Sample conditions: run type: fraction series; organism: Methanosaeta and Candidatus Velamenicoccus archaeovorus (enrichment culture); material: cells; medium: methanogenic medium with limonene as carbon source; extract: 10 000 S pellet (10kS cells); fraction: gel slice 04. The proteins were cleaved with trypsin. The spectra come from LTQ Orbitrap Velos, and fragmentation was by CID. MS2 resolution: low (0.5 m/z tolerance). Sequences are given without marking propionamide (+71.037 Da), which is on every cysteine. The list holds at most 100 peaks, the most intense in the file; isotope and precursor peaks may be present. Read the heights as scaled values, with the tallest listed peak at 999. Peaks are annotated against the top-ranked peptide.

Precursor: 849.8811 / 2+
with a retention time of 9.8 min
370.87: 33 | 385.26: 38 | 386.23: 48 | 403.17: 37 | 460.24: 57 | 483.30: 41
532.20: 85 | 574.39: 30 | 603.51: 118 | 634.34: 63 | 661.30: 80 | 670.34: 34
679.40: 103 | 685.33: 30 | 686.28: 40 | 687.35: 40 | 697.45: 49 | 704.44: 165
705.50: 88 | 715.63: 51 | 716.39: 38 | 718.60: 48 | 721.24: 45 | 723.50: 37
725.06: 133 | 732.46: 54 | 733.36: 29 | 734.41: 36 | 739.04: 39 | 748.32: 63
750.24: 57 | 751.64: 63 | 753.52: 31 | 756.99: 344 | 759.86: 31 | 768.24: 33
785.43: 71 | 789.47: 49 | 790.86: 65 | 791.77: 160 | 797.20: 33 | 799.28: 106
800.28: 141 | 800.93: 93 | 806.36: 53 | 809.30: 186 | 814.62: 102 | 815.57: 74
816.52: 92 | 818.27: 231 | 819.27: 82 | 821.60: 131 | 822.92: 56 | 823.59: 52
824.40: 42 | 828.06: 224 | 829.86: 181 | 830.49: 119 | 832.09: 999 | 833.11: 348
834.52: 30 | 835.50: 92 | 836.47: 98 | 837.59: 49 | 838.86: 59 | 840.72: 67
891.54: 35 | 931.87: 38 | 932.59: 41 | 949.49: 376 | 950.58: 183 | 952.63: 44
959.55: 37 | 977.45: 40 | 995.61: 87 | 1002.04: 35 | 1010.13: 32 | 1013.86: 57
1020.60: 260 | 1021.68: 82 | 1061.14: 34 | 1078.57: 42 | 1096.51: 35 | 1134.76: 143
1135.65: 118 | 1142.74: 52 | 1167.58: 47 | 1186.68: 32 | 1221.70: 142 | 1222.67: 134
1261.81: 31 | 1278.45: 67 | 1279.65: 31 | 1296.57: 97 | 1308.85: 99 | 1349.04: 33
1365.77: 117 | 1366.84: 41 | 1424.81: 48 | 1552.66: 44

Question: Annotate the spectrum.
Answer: {"603.51": "y5", "704.44": "y6", "949.49": "y9", "1020.60": "y10", "1134.76": "y11", "1221.70": "y12", "1308.85": "y13", "1365.77": "y14", "756.99": "y15(2+)", "679.40": "b7", "995.61": "b11", "1096.51": "b12", "1167.58": "b13", "1296.57": "b14", "1424.81": "b15", "385.26": "y3-H2O", "386.23": "y3-NH3", "830.49": "y8-H2O", "932.59": "y9-NH3", "460.24": "b5-H2O", "661.30": "b7-H2O", "732.46": "b8-H2O", "834.52": "b9-NH3", "891.54": "b10-NH3", "977.45": "b11-H2O", "1078.57": "b12-H2O", "705.50": "y6 13C", "950.58": "y9 13C", "1021.68": "y10 13C", "1135.65": "y11 13C", "1222.67": "y12 13C", "1366.84": "y14 13C"}

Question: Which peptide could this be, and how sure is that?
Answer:
  VSM(+15.99)GSSNATGSTAEQQK, probability 99%